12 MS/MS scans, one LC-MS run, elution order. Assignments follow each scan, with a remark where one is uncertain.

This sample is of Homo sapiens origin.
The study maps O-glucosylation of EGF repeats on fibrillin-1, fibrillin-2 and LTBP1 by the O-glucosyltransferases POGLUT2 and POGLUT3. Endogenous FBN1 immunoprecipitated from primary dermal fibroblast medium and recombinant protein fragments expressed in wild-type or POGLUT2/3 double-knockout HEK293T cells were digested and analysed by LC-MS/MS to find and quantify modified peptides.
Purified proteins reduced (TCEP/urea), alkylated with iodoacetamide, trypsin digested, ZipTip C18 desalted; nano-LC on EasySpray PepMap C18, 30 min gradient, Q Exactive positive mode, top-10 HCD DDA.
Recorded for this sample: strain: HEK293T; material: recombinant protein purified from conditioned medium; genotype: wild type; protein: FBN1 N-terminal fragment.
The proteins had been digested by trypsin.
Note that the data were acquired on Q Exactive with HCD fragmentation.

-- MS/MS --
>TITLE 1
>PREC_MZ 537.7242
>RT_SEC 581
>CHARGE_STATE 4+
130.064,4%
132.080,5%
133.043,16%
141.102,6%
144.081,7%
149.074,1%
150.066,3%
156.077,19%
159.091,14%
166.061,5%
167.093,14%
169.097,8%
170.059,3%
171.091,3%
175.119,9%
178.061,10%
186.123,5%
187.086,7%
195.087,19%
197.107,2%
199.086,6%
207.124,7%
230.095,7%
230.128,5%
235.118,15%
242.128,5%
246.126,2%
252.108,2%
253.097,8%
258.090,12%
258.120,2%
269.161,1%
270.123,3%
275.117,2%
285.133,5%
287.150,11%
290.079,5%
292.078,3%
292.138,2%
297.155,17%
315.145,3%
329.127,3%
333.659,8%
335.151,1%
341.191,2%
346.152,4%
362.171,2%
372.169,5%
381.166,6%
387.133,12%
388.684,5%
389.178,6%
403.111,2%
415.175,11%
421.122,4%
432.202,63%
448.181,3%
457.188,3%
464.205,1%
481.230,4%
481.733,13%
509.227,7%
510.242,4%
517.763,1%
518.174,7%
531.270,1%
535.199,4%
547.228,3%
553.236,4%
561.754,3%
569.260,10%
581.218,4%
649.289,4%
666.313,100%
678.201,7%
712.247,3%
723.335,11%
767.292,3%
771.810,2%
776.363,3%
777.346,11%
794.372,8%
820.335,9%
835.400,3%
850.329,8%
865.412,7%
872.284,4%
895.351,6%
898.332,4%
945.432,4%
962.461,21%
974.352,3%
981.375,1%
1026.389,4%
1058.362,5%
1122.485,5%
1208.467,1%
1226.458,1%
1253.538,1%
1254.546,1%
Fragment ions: 666.313: y5, 432.202: y3, 962.461: y8, 195.087: internal GH, 297.155: internal PAQ, 133.043: immonium C(cam), 235.118: internal HP, 159.091: immonium W, 167.093: internal GH-CO, 481.733: y8++, 258.090: internal PC(+57.02), 387.133: internal PC(+57.02)E, 287.150: a2, 415.175: y3-NH3, 777.346: y6-NH3, 569.260: y4, 820.335: y13++, 175.119: y1, 850.329: b14-NH3++, 794.372: y6, 333.659: y5++, 169.097: internal PA, 207.124: internal HP-CO, 518.174: internal PC(+57.02)EM, 678.201: internal PC(+57.02)EMC(+57.02), 509.227: b4, 865.412: y7, 230.095: internal PC(+57.02)-CO, 389.178: y6-NH3++, 141.102: internal PA-CO, 381.166: internal WGH, 895.351: b7, 1122.485: y9, 285.133: y4++, 372.169: b3, 290.079: internal C(+57.02)E, 945.432: y8-NH3, 553.236: y9-NH3++, 1026.389: b8, 481.230: a4, 421.122: internal C(+57.02)EM, 649.289: y5-NH3, 329.127: internal C(+57.02)PA, 561.754: y9++, 315.145: b2, 292.078: internal MC(+57.02), 448.181: b7++, 547.228: y13+++, 457.188: internal C(+57.02)PAQ, 292.138: internal GHP, 403.111: internal C(+57.02)EM-H2O, 771.810: y12++, 335.151: y2, 1254.546: y10 iso1, 1253.538: y10, 531.270: internal PAQPH
Sequence: (+57.02)-AWGHPC(+57.02)EMC(+57.02)PAQPHPC(+57.02)R (confidence 55%); AWGH(+57.02)PC(+57.02)EMC(+57.02)PAQPHPC(+57.02)R (confidence 15%)
The peaks do not settle the modification site.

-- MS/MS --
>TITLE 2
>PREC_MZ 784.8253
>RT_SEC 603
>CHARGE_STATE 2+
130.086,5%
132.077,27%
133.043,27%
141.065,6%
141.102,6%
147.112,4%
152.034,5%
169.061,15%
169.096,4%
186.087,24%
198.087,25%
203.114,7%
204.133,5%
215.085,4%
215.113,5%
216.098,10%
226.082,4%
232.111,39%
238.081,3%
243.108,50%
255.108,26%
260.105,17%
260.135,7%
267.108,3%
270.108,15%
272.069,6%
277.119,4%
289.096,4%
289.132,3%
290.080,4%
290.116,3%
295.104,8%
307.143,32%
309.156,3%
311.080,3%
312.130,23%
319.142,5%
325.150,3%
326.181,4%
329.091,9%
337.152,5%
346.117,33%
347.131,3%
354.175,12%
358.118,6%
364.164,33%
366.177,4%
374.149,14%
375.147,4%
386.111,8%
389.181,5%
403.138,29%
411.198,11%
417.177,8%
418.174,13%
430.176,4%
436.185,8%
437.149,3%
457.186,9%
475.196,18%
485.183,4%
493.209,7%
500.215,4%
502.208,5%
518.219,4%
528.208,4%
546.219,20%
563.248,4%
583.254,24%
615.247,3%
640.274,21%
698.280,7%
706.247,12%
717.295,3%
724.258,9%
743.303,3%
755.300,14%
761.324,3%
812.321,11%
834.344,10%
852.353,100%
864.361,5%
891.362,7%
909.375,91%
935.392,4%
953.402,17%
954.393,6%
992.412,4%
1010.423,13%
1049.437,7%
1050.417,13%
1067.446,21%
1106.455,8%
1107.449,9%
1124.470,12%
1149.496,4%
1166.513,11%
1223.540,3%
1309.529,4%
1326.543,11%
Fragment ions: 852.353: y7, 243.108: b2, 307.143: y2, 403.138: b3, 133.043: immonium C(cam), 583.254: y4, 1067.446: y9, 546.219: internal PGDFE, 475.196: internal C(+57.02)VNT, 953.402: y8, 270.108: internal PGD, 374.149: internal C(+57.02)VN, 755.300: y6, 418.174: y3-H2O, 1050.417: y9-NH3, 706.247: internal PGDFEC(+57.02), 1166.513: y10, 1326.543: y11, 834.344: y7-H2O, 386.111: b3-NH3, 436.185: y3, 417.177: internal PGDF, 1049.437: y9-H2O, 698.280: y5, 502.208: b4, 215.113: a2, 130.086: y1-NH3, 935.392: y8-H2O, 375.147: a3, 147.112: y1, 485.183: b4-NH3, 1149.496: y10-NH3, 226.082: b2-NH3, 289.132: y2-H2O, 437.149: internal FEC(+57.02), 290.116: y2-NH3, 717.295: b6
Sequence: (+57.02)-GQC(+57.02)VNTPGDFEC(+57.02)K (confidence 70%)

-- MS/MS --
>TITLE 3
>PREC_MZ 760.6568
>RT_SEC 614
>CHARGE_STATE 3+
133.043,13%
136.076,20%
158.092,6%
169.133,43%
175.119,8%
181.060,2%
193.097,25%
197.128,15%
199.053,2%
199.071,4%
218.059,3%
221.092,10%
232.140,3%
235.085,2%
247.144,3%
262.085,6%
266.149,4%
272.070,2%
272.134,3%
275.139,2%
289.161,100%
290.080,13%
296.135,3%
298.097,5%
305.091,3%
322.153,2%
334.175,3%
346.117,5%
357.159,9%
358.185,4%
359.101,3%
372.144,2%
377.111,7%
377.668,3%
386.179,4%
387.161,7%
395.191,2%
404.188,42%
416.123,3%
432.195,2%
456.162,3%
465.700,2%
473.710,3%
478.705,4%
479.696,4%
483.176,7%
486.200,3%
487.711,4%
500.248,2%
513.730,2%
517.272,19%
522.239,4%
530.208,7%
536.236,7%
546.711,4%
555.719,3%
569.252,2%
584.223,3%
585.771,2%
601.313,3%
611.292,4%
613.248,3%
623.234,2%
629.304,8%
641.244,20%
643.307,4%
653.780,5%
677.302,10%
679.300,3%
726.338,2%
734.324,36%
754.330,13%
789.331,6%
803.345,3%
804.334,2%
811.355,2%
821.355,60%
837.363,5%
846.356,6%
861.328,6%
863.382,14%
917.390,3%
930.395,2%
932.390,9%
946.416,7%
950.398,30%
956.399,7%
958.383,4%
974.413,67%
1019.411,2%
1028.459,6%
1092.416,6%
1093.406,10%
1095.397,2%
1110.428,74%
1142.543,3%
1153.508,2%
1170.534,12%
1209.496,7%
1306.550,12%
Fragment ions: 289.161: y3, 1110.428: y10, 974.413: b9, 821.355: y8, 169.133: internal PV-CO, 404.188: y4, 734.324: y7, 950.398: y9, 193.097: a2, 136.076: immonium Y, 517.272: y5, 197.128: internal PV, 290.080: internal C(+57.02)E, 133.043: immonium C(cam), 1170.534: b11, 1306.550: y12, 221.092: b2, 1093.406: y10-NH3, 677.302: y6, 357.159: internal PVC(+57.02), 932.390: y9-H2O, 175.119: y1, 629.304: b6, 483.176: internal HC(+57.02)GQ, 946.416: a9, 1209.496: y11, 377.111: internal C(+57.02)ES, 387.161: y4-NH3, 956.399: b9-H2O, 536.236: b10++, 846.356: b8, 789.331: b7, 1092.416: y10-H2O, 262.085: internal C(+57.02)E-CO, 158.092: y1-NH3, 346.117: internal C(+57.02)GQ, 298.097: internal HC(+57.02), 653.780: y12++, 478.705: b9-H2O++, 386.179: y4-H2O, 487.711: b9++, 611.292: b6-H2O, 546.711: y10-H2O++, 456.162: internal GTHC(+57.02), 1142.543: a11, 359.101: internal C(+57.02)ES-H2O, 486.200: internal PVC(+57.02)E, 232.140: y2, 601.313: a6, 803.345: y8-H2O, 296.135: internal GTH, 334.175: b3, 218.059: internal C(+57.02)G, 272.134: y3-NH3, 555.719: y10++, 305.091: internal SGC(+57.02), 804.334: y8-NH3, 1153.508: b11-NH3, 585.771: b11++, 272.070: internal C(+57.02)E-H2O, 500.248: y5-NH3
Sequence: GYIGTHC(+57.02)GQPVC(+57.02)ESGC(+57.02)LN(+0.98)GGR (confidence 99%)

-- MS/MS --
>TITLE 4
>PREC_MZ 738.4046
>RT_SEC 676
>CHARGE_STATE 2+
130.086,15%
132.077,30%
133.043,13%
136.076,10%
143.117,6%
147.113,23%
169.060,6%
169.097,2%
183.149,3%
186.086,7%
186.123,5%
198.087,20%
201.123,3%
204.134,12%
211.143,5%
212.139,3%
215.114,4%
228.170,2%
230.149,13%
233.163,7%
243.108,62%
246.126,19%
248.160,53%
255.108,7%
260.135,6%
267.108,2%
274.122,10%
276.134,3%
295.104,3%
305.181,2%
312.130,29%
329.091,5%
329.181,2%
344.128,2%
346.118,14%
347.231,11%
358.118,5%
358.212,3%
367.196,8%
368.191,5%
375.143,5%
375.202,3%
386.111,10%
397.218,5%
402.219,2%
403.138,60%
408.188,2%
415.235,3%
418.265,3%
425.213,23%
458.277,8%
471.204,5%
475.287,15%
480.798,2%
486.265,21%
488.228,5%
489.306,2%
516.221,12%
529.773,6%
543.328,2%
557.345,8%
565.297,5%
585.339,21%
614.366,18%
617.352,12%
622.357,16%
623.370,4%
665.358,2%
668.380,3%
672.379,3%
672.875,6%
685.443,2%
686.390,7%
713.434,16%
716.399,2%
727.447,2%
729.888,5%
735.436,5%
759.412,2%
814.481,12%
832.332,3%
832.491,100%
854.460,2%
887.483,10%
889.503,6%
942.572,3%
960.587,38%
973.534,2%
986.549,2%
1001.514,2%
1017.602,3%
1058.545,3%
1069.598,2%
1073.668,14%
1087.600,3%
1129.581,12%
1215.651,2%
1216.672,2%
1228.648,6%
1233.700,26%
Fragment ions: 832.491: y8, 243.108: b2, 403.138: b3, 248.160: y2, 960.587: y9, 1233.700: y11, 147.113: y1, 585.339: internal PLFGAV, 246.126: internal C(+57.02)I-CO, 622.357: y6, 130.086: y1-NH3, 475.287: y5, 1073.668: y10, 230.149: y2-H2O, 133.043: immonium C(cam), 814.481: y8-H2O, 1129.581: b10, 617.352: y11++, 516.221: b4, 347.231: y3, 274.122: internal C(+57.02)I, 386.111: b3-NH3, 672.875: y12-NH3++, 1228.648: b11, 529.773: b9++, 375.143: a3, 735.436: y7, 488.228: a4, 565.297: b10++, 211.143: internal PL, 729.888: p-NH3++, 215.114: a2, 358.212: internal PLF, 201.123: internal VT, 942.572: y9-H2O, 418.265: y4, 1058.545: b9, 276.134: internal FGA, 672.379: y12-H2O++, 375.202: internal FGAV, 183.149: internal PL-CO, 415.235: internal PLFG, 480.798: y9++, 1216.672: y11-NH3, 854.460: b7, 329.181: internal GAVT, 402.219: internal C(+57.02)IK, 665.358: b12++, 1001.514: b8, 973.534: a8
Sequence: (+57.02)-GQC(+57.02)IKPLFGAVTK (confidence 70%)

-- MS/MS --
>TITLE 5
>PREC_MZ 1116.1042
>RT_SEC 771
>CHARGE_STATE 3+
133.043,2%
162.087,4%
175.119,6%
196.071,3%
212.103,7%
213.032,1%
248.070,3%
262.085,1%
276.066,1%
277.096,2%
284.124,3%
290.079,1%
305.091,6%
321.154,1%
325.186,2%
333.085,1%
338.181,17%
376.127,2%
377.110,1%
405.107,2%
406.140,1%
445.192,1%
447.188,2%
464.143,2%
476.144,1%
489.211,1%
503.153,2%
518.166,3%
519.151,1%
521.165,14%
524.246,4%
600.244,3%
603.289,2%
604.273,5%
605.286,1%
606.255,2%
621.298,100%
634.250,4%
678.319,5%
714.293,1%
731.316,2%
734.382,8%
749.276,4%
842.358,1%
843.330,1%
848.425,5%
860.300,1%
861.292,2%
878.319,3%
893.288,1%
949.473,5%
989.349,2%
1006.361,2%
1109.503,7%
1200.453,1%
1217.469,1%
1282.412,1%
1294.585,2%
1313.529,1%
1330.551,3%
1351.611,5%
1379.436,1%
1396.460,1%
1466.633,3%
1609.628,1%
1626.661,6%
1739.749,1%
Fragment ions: 621.298: y5, 338.181: y2, 521.165: b4, 734.382: y6, 1109.503: y9, 212.103: internal NP, 305.091: b2, 175.119: y1, 1626.661: y14, 949.473: y8, 848.425: y7, 1351.611: y12, 604.273: y5-NH3, 634.250: b5, 749.276: b6, 524.246: y4, 1466.633: y13, 600.244: internal PNIC(+57.02)D, 248.070: internal C(+57.02)D-CO, 284.124: internal PGE, 878.319: b7, 606.255: a5, 325.186: internal PNI, 503.153: b4-H2O, 405.107: internal DEC(+57.02), 603.289: y5-H2O, 133.043: immonium C(cam), 277.096: a2, 376.127: internal C(+57.02)TN, 1294.585: y11, 447.188: internal PGEY, 290.079: internal EC(+57.02), 489.211: internal C(+57.02)TNI, 321.154: y2-NH3, 1609.628: y14-NH3, 377.110: internal C(+57.02)TD, 519.151: internal C(+57.02)EDN, 1396.460: b11, 445.192: internal TDID, 406.140: b3, 1739.749: y15, 276.066: internal C(+57.02)D, 1282.412: b10, 333.085: internal C(+57.02)DG, 1379.436: b11-NH3, 262.085: internal C(+57.02)T
Sequence: (+57.02)-SC(+57.02)TDIDEC(+57.02)EDNPNIC(+57.02)DGGQC(+57.02)TNIPGEYR (confidence 70%)

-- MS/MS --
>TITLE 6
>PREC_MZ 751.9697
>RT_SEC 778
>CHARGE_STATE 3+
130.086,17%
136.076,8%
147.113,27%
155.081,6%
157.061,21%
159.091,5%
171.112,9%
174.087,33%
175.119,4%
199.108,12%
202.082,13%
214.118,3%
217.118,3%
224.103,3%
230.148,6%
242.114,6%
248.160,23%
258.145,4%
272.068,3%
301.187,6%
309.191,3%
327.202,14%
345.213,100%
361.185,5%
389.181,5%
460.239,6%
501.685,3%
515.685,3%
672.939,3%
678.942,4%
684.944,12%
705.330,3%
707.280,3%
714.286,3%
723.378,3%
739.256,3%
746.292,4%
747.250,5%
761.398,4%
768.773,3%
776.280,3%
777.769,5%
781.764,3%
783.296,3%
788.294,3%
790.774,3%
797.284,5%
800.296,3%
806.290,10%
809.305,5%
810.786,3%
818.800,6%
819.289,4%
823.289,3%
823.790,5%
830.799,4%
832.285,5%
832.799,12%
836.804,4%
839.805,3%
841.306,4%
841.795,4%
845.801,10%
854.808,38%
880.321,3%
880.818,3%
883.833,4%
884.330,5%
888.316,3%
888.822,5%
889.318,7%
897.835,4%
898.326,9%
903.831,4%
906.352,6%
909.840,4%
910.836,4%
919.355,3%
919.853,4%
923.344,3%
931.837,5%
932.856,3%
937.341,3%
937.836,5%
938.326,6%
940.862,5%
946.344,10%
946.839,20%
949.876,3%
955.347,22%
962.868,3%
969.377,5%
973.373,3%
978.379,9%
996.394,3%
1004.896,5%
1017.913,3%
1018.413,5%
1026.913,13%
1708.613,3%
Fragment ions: 345.213: y3, 174.087: a2, 147.113: y1, 248.160: y2, 130.086: y1-NH3, 327.202: y3-H2O, 202.082: b2, 1026.913: y18++, 684.944: y18+++, 199.108: internal PT, 171.112: internal PT-CO, 978.379: y17++, 155.081: internal PG, 230.148: y2-H2O, 460.239: y4, 906.352: y15++, 242.114: internal SPG, 940.862: y16-H2O++, 969.377: y17-H2O++, 1018.413: y18-H2O++ iso1, 389.181: internal PGSF, 761.398: y7, 746.292: p-NH3+++, 949.876: y16++, 776.280: y13++, 1017.913: y18-H2O++, 224.103: internal SPG-H2O
Sequence: NSPGSFIC(+57.02)EC(+57.02)SSESTLDPTK plus a calcium ion in place of two protons (+37.947 Da), site not determined (confidence 90%)

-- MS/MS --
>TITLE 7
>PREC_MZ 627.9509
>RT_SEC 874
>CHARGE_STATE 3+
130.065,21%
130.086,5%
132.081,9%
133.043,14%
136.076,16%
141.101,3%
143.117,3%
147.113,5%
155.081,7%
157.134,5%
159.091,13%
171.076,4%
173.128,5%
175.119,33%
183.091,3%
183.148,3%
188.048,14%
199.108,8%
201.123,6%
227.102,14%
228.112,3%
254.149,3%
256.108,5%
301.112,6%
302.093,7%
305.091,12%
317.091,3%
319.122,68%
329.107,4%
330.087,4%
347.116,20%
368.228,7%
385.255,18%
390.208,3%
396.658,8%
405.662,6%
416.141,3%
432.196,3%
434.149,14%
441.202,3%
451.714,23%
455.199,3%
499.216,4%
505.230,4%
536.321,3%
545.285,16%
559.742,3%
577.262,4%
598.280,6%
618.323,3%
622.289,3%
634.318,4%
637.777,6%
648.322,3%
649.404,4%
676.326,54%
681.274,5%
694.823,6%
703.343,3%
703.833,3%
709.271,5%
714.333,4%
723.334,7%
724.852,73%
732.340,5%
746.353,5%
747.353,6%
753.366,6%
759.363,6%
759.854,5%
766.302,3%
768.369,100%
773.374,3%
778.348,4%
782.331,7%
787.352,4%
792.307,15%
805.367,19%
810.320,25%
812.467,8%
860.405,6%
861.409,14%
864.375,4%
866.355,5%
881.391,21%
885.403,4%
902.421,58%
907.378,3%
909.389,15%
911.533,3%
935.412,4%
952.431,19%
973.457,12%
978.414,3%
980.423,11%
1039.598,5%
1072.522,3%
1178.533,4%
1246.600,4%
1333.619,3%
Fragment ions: -
Sequence: no reliable match

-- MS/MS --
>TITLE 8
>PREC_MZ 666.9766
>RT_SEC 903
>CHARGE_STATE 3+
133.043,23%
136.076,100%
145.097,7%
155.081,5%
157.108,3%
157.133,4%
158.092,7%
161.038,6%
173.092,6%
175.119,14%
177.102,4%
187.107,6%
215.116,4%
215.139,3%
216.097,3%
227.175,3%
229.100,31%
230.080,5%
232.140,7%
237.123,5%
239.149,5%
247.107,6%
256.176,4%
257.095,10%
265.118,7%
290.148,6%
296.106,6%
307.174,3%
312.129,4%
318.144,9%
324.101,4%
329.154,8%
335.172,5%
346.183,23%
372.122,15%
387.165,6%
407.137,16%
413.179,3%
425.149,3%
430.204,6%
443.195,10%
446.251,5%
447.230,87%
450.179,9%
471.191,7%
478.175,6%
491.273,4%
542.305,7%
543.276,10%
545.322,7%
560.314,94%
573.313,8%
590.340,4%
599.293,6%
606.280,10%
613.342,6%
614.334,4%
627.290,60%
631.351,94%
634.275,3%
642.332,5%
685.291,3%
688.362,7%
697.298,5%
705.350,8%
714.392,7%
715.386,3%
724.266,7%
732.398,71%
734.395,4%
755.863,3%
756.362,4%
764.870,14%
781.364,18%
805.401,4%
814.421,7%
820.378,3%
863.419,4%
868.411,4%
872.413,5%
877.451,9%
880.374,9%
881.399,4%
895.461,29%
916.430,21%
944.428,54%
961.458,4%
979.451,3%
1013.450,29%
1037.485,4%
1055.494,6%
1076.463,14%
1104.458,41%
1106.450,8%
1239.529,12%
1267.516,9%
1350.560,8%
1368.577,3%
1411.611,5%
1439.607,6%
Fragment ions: 136.076: immonium Y, 560.314: y5, 631.351: y6, 447.230: y4, 732.398: y7, 627.290: b5, 944.428: b8, 1104.458: b9, 229.100: a2, 895.461: y8, 346.183: y3, 133.043: immonium C(cam), 916.430: a8, 781.364: b7, 407.137: internal C(+57.02)YT-H2O, 372.122: b3, 764.870: y13++, 175.119: y1, 1076.463: a9, 1239.529: a10, 443.195: a4, 257.095: b2, 1267.516: b10, 318.144: internal PGY, 877.451: y8-H2O, 329.154: y3-NH3, 1350.560: b11-H2O, 158.092: y1-NH3, 232.140: y2, 542.305: y5-H2O, 145.097: internal TA-CO, 471.191: b4, 714.392: y7-H2O, 265.118: internal YT, 1439.607: b12, 247.107: internal YT-H2O, 1055.494: y9, 173.092: internal TA, 599.293: a5, 430.204: y4-NH3, 296.106: internal YC(+57.02)-CO, 613.342: y6-H2O, 478.175: internal PGYC(+57.02), 237.123: internal YT-CO, 155.081: internal PG, 1411.611: a12, 324.101: internal YC(+57.02), 756.362: y13-NH3++, 256.176: internal VR, 215.116: y2-NH3, 1037.485: y9-H2O, 805.401: y14-H2O++, 216.097: internal TN, 215.139: internal LT, 307.174: y6-H2O++, 157.108: y1-H2O, 755.863: y13-H2O++, 425.149: internal C(+57.02)YT, 1368.577: b11
Sequence: C(+39.99)IDVRPGYC(+57.02)YTALTNGR (confidence 75%)

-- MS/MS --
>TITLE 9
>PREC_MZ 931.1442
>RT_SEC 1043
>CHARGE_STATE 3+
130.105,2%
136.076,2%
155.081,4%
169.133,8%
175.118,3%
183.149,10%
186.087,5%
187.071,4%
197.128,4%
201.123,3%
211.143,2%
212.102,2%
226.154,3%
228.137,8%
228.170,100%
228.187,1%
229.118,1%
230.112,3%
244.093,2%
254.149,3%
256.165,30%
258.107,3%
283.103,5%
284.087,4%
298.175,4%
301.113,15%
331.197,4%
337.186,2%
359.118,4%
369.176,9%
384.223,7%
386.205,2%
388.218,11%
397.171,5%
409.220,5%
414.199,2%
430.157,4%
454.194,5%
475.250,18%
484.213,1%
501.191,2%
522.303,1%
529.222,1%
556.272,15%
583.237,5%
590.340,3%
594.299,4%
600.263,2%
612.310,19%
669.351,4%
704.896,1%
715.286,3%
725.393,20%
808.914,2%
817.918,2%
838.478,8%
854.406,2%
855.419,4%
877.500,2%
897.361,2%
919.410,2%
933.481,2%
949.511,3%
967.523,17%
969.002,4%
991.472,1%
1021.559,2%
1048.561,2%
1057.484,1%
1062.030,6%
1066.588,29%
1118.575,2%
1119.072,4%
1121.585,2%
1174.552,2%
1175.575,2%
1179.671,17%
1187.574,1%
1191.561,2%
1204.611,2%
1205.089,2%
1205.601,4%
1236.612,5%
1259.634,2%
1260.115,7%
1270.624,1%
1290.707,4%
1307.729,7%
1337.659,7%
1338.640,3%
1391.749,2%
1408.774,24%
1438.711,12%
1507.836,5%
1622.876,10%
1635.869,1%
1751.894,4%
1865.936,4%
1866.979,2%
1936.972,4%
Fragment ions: 228.170: a2, 256.165: b2, 1066.588: y10, 1408.774: y13, 725.393: y7, 612.310: y6, 475.250: y5, 967.523: y9, 1179.671: y11, 556.272: b5, 301.113: internal QGD, 388.218: y4, 1622.876: y15, 838.478: y8, 1307.729: y12, 1260.115: y24-NH3++, 384.223: b3, 1062.030: y20++, 1507.836: y14, 186.087: internal QG, 1290.707: y12-NH3, 331.197: y3, 969.002: y18++, 855.419: b8, 187.071: internal GE, 155.081: internal GP, 594.299: y6-H2O, 359.118: internal NED, 430.157: internal ANED, 669.351: b6, 201.123: internal VT, 949.511: y9-H2O, 230.112: internal TQ, 590.340: y11++, 258.107: internal GEA, 244.093: internal NE, 1391.749: y13-NH3, 212.102: internal TQ-H2O, 414.199: internal QGDI, 1259.634: y24-H2O++, 933.481: y17++, 1118.575: y21++, 229.118: internal DI, 1270.624: b24-H2O++, 704.896: y13++
Sequence: (+57.02)-VVQGDIGEANEDVTQIVEILHSGPSK (confidence 70%)

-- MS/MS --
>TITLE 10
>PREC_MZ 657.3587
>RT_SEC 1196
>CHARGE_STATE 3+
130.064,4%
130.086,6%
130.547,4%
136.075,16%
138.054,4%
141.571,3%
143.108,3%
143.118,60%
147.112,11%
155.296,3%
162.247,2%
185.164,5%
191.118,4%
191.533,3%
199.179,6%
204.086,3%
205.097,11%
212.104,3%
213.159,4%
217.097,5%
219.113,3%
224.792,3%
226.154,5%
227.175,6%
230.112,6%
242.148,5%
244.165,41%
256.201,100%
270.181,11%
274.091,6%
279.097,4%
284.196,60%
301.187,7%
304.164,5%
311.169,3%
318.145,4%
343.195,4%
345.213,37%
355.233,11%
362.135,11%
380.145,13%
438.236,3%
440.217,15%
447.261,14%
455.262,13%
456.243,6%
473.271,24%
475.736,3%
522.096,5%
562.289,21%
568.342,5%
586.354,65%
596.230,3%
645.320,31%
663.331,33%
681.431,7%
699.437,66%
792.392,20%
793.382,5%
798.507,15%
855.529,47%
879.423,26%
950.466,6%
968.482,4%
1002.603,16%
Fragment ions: 256.201: a2, 699.437: y6, 586.354: y5, 284.196: b2, 143.118: a1, 855.529: y8, 244.165: y2, 345.213: y3, 663.331: b5, 645.320: b5-H2O, 879.423: b7-H2O, 473.271: y4, 562.289: b4, 792.392: b6-H2O, 136.075: immonium Y, 1002.603: y9, 798.507: y7, 447.261: b3, 380.145: internal YDT, 455.262: y4-H2O, 147.112: y1, 270.181: internal GVI, 355.233: internal ILQ, 362.135: internal YDT-H2O, 205.097: internal FG, 681.431: y6-H2O, 227.175: internal IL, 130.086: y1-NH3, 230.112: internal QT, 456.243: y4-NH3, 950.466: b8-H2O, 199.179: internal IL-CO, 185.164: internal VI-CO, 242.148: internal LQ, 304.164: internal FGV, 568.342: y5-H2O, 226.154: y2-H2O, 279.097: internal YD, 191.118: internal AF-CO, 968.482: b8, 343.195: internal LQT, 213.159: internal VI, 212.104: internal QT-H2O, 219.113: internal AF
Sequence: (+57.02)-LLYDTFSAFGVILQTPK (confidence 75%)

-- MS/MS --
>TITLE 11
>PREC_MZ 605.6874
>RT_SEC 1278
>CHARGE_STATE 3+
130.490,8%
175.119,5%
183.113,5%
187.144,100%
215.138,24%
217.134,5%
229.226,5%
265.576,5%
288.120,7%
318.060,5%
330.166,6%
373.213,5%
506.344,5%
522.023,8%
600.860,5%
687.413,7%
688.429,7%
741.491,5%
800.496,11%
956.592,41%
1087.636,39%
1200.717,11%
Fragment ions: 187.144: a2, 956.592: y8, 1087.636: y9, 215.138: b2, 1200.717: y10, 800.496: y6, 288.120: internal ATD, 687.413: y5, 330.166: internal TDI, 175.119: y1, 600.860: y10++
Sequence: TLATDILMGVLK(+57.02)EVVR (confidence 30%); TLATDILMGVLKE(+57.02)VVR (confidence 10%)
The peaks do not settle the modification site.

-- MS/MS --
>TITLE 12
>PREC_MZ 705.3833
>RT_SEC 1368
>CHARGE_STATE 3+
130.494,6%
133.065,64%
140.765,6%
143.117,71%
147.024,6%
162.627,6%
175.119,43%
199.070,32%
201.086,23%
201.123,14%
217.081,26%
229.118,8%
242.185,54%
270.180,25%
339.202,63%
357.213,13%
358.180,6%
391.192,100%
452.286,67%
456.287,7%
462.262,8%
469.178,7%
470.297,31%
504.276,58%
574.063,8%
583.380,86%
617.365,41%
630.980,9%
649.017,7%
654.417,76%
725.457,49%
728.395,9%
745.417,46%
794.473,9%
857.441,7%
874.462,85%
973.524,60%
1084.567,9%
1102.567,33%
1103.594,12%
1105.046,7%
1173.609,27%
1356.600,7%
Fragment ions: 391.192: y3, 583.380: b5, 874.462: y7, 654.417: b6, 143.117: a1, 452.286: b4-H2O, 339.202: b3-H2O, 973.524: y8, 504.276: y4, 242.185: a2, 725.457: b7, 745.417: y6, 175.119: y1, 617.365: y5, 1102.567: y9, 199.070: internal SE-H2O, 470.297: b4, 1173.609: y10, 217.081: internal SE, 270.180: b2, 201.086: internal EA, 201.123: internal SL, 357.213: b3, 794.473: b8-H2O, 1084.567: y9-H2O, 728.395: y6-NH3, 229.118: internal EV, 857.441: y7-NH3
Sequence: (+57.02)-IVSLLAASEAEVEQLLSER (confidence 75%)